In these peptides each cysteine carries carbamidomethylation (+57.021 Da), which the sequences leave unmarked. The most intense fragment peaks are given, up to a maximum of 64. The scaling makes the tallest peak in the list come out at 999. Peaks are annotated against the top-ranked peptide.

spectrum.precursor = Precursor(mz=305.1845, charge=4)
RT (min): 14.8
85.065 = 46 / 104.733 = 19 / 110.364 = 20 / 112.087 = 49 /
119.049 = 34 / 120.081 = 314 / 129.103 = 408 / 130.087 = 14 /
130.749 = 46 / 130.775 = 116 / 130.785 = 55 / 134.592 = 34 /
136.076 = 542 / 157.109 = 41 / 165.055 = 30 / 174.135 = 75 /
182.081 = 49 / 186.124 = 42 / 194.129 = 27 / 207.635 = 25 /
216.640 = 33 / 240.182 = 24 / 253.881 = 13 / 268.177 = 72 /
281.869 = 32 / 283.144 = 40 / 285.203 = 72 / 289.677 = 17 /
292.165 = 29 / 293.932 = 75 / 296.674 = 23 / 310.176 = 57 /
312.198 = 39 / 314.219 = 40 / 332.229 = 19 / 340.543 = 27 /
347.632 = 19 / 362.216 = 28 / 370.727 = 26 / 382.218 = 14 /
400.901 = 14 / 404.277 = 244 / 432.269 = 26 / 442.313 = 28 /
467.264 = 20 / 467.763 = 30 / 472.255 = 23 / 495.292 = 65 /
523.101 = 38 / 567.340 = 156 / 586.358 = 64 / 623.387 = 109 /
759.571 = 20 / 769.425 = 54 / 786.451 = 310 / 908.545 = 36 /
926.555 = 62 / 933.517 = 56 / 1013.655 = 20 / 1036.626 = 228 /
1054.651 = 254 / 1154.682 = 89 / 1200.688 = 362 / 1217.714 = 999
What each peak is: imm(R-NH3) at 112.087 | imm(F) at 120.081 | b2-NH3++ at 134.592 | imm(Y) at 136.076 | y1+ at 182.081 | internal-KG at 186.124 | b3-H2O++ at 207.635 | b3++ at 216.640 | b2-NH3+ at 268.177 | b2+ at 285.203 | y2-H2O+ at 292.165 | y2+ at 310.176 | y5++ at 312.198 | internal-KGK at 314.219 | b5++ at 362.216 | b6-NH3++ at 382.218 | a3+ at 404.277 | b3+ at 432.269 | internal-KGKK at 442.313 | y7++ at 467.264 | y4+ at 495.292 | y5+ at 623.387 | y6-NH3+ at 769.425 | y6+ at 786.451 | b7+ at 908.545 | y7+ at 933.517 | parent+ at 1217.714
Candidates: {"RKFYKGKKY": 0.99}
Modifications: none

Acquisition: Sample species: Homo sapiens. The spectra come from peptides that were not subjected to protease digestion. Spectra from Q Exactive HF.